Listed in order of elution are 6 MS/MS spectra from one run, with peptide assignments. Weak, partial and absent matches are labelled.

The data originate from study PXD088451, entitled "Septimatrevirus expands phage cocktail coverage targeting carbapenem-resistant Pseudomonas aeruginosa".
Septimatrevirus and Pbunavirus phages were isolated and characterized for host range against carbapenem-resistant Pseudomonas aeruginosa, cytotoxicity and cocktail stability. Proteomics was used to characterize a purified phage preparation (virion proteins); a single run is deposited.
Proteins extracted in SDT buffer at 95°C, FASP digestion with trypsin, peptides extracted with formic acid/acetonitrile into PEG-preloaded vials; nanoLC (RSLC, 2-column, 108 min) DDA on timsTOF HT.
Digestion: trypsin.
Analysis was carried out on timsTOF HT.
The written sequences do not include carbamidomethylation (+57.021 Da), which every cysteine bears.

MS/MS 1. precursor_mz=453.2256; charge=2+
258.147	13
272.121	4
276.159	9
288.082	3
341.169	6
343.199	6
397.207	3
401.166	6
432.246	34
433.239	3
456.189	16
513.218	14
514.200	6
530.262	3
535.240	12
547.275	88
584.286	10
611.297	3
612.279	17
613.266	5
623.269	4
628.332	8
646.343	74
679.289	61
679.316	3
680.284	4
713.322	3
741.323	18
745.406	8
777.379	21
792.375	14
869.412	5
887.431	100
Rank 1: QMVDGVEK - highly likely
Cleavages seen: 5 of 7; Neutral mass: 904.437 Da; Residues whose order the peaks leave open: G5-V6, E7-K8
Ions assigned: y(2) +EK 276.159, y(4) +GV 432.246, y(5) +D 547.275, y(6) +V 646.343, y(7) +M 777.379, y(2)-H2O 258.147, y(6)-H2O 628.332, b(3)-H2O 341.169, b(4)-H2O 456.189, b(5)-H2O 513.218, b(5)-NH3 514.200, b(6)-H2O 612.279, b(6)-NH3 613.266, b(7)-H2O 741.323, internal DGVE 401.166

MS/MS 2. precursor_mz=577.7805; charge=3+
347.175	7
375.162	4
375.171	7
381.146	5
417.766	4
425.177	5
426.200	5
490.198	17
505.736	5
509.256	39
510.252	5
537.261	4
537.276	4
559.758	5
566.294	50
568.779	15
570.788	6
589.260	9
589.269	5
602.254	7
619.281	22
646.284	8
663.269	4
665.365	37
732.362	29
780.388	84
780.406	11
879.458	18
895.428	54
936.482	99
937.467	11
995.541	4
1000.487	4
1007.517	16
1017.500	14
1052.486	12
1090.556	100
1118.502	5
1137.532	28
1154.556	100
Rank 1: no confident match
Neutral mass: 1730.320 Da
Several fragments fit a peptide of similar m/z: M[+15.9949]AGVDVGSFQK, 2+, precursor 577.78. Ions: b(4) 375.171, b(5) 490.198, y(5) 566.294, b(6) 589.269, b(7) 646.284, y(6) 665.365, y(7) 780.388, y(8) 879.458, y(9) 936.482, y(10) 1007.517

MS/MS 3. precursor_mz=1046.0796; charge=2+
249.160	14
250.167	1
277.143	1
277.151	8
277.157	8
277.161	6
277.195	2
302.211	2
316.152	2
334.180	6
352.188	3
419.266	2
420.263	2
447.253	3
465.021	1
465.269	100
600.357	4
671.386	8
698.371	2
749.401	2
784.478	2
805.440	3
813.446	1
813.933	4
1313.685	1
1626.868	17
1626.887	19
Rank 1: unidentified
Neutral mass: 2090.145 Da

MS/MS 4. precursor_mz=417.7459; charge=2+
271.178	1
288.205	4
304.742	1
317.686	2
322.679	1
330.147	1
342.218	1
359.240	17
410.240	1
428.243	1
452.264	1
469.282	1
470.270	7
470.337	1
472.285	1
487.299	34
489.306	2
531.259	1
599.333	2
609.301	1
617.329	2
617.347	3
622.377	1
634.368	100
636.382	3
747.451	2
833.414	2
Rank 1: SLFQALR - highly likely
Cleavages seen: 5 of 6; Neutral mass: 833.477 Da; Residues whose order the peaks leave open: L6-R7
Ions assigned: y(2) +LR 288.205, y(3) +A 359.240, y(4) +Q 487.299, y(5) +F 634.368, y(5)^2 317.686, y(6) +L 747.451, y(2)-NH3 271.178, y(3)-NH3 342.218, y(4)-NH3 470.270, y(5)-NH3 617.347

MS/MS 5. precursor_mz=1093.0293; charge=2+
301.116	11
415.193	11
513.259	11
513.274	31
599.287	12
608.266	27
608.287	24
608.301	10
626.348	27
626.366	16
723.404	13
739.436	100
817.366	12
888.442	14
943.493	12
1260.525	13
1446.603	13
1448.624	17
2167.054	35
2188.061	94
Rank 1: NADLVLIMGGNAAEAHPCGFK - highly likely
Cleavages seen: 5 of 20; Neutral mass: 2184.044 Da; Residues whose order the peaks leave open: N1-D3, L4-V5, M8-H16, P17-K21
Ions assigned: y(5) 608.287, y(14) 1446.603, b(3) +NAD 301.116, b(5) +LV 513.274, b(6) +L 626.348, b(7) +I 739.436

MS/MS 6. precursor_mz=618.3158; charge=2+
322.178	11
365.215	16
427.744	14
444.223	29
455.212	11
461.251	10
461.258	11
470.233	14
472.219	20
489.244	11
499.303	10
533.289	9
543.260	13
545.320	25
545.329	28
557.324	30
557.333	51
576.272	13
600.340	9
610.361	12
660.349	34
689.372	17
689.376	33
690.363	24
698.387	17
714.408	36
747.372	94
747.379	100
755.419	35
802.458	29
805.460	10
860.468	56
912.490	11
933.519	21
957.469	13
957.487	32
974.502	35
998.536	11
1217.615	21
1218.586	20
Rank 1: GGFNLSDWALR - highly likely
Cleavages seen: 5 of 10; Neutral mass: 1234.617 Da; Residues whose order the peaks leave open: G1-F3, W8-R11
Ions assigned: y(4) 545.320, y(5) +D 660.349, y(6) +S 747.379, y(7) +L 860.468, y(8) +N 974.502, b(5) 489.244, b(6) +S 576.272, y(8)-NH3 957.487, b(5)-NH3 472.219, a(5) 461.251